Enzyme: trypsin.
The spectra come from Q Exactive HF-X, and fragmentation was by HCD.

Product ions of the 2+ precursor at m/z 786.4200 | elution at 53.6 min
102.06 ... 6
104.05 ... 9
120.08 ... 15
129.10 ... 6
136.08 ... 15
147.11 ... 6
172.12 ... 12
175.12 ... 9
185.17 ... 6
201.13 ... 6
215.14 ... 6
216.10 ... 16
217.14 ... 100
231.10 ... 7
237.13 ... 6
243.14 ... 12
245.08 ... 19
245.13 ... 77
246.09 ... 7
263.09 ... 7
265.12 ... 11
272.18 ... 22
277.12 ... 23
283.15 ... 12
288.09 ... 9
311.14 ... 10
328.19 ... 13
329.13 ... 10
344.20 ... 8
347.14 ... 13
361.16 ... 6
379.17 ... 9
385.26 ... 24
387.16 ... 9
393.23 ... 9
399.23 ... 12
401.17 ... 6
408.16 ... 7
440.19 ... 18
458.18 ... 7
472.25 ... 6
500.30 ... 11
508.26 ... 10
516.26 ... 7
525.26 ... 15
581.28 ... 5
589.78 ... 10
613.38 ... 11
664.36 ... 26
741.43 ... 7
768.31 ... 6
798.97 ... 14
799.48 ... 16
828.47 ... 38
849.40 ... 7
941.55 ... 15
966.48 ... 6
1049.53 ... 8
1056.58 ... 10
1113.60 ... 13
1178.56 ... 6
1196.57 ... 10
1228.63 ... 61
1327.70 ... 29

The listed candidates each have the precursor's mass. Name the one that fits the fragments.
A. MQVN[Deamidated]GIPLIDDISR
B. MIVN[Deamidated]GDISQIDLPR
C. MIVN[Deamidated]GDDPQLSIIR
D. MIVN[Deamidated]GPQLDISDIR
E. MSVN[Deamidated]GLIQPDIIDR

B = MIVN[Deamidated]GDISQIDLPR.

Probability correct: 99%
Explained peaks: M immonium = 104.05, y1 = 175.12, IS internal = 201.13, SQ internal = 216.10, a2 = 217.14, b2 = 245.13, y2 = 272.18, N[Deamidated]GD internal = 288.09, IVN[Deamidated] internal = 328.19, b3 = 344.20, y3 = 385.26, VN[Deamidated]GD internal = 387.16, N[Deamidated]GDI internal = 401.17, b5 = 516.26, y5 = 613.38, y12^2+ = 664.36, y6 = 741.43, y7 = 828.47, y8 = 941.55, y9 = 1056.58, y10 = 1113.60, y11 = 1228.63, y12 = 1327.70